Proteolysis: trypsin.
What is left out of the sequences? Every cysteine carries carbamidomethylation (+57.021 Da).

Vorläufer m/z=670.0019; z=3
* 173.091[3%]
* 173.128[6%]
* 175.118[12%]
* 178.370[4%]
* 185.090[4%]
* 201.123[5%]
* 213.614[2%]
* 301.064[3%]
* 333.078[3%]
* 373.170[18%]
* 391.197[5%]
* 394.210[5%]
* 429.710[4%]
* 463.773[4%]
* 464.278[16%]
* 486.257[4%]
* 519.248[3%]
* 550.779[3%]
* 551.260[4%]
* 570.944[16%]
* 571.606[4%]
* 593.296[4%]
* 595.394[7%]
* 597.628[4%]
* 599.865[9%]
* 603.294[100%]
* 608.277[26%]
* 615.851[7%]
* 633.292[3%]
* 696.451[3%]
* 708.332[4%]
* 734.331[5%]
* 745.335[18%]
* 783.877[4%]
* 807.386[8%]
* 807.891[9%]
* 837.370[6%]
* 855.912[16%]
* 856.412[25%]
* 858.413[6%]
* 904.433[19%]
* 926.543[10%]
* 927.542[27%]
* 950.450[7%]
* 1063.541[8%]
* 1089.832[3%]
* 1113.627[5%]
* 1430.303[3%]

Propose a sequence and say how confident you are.
#1 LSPPGNNLDELLHGNFDR (99%)

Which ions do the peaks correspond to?
mz,ion
603.294,y16+++
608.277,y5+
856.412,y15++ 13C
904.433,y16++
745.335,y6+
373.170,y6++
570.944,y15+++
855.912,y15++
175.118,y1+
807.891,y14++ 13C
807.386,y14++
173.128,a2+
858.413,y7+
201.123,b2+
551.260,y4+
429.710,y7++
486.257,y8++
550.779,y9++